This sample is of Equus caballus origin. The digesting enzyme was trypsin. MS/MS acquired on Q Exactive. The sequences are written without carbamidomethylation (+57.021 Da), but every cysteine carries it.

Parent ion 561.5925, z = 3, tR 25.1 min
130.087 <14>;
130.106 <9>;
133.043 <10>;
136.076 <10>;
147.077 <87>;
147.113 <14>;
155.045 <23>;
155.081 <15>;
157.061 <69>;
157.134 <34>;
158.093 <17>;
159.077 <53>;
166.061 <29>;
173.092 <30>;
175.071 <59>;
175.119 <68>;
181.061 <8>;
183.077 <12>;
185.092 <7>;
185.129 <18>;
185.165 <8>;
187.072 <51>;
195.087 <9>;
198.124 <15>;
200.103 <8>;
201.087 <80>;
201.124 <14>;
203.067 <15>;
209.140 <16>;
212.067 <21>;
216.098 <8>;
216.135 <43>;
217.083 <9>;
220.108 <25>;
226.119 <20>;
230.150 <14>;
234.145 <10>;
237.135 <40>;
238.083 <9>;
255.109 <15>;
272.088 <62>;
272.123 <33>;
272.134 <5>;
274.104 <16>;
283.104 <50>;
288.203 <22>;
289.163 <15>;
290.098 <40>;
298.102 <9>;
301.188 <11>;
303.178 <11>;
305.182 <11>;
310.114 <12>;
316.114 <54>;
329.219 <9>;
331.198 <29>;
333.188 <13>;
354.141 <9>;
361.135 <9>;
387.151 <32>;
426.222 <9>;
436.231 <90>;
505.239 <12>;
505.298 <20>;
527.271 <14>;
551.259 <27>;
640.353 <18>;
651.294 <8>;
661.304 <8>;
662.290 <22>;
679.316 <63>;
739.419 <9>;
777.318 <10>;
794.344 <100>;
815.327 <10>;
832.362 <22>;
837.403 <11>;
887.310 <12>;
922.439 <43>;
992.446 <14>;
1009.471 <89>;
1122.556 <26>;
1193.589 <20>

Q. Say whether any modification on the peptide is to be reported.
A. None to report.

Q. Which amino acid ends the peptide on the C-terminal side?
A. Arginine, symbol R.

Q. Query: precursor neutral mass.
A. The neutral mass is 1681.756 Da, from (m/z − 1.00728) × 3.

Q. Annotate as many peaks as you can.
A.
mz,ion
175.119,y1
289.163,y2
436.231,y3
551.259,y4
679.316,y5
794.344,y6
922.439,y7
1009.471,y8
505.239,y8²⁺
1122.556,y9
1193.589,y10
175.071,b2
290.098,b3
361.135,b4
158.093,y1-NH3
272.134,y2-NH3
661.304,y5-H2O
662.290,y5-NH3
777.318,y6-NH3
992.446,y8-NH3
157.061,b2-H2O
272.088,b3-H2O
147.077,a2
157.134,internal-AL-CO
159.077,internal-DA-CO
173.092,internal-AE-CO
183.077,internal-AE-H2O
185.129,internal-AL
187.072,internal-DA
198.124,internal-SK-H2O
201.087,internal-AE
201.124,internal-LS
203.067,internal-SD
216.135,internal-SK
272.123,internal-AEA
274.104,internal-SDA
298.102,internal-DAE-H2O
316.114,internal-DAE
329.219,internal-LSK
387.151,internal-DAEA

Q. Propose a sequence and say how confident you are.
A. SSDAEALSKDQDFNR, firm